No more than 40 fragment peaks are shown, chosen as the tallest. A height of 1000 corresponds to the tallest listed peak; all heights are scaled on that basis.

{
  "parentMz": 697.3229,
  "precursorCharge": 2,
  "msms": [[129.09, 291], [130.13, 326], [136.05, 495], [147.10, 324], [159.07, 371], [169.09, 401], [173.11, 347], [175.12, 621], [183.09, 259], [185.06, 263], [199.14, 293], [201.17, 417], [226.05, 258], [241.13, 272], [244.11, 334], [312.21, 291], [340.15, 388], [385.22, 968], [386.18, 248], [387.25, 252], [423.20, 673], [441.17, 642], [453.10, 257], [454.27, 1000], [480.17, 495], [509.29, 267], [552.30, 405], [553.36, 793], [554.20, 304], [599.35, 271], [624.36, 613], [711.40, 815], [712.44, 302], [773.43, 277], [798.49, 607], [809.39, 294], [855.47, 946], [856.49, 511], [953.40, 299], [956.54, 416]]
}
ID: (-17.03)-QEVTGSSAVS(+79.97)PIR
Estimated confidence: near certain, 99%
Lower-ranked matches: none
Elemental formula: C55H93N16O24P
Precursor error: +1.9 ppm
Share of listed intensity explained: 68%
Cleavages seen: 7 of 12
From protein: Connector enhancer of kinase suppressor of ras 2 (Cnksr2, Q80YA9)
Species: Mus musculus
Measured neutral mass: 1392.631 Da
What each peak is: 175.12: y1; 385.22: y3; 552.30: y4; 809.39: y7; 953.40: y9; 241.13: b2; 340.15: b3; 441.17: b4; 454.27: y4-H3PO4; 553.36: y5-H3PO4; 624.36: y6-H3PO4; 711.40: y7-H3PO4; 798.49: y8-H3PO4; 855.47: y9-H3PO4; 956.54: y10-H3PO4; 423.20: b4-H2O; 480.17: b5-H2O; 312.21: a3; 386.18: y3 iso1; 554.20: y5-H3PO4 iso1; 712.44: y7-H3PO4 iso1; 856.49: y9-H3PO4 iso1

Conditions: The analysed material came from Mus musculus. Measurements were performed with Orbitrap Fusion Lumos as the instrument. Fragments were measured at unit resolution, so match them within 0.5 m/z.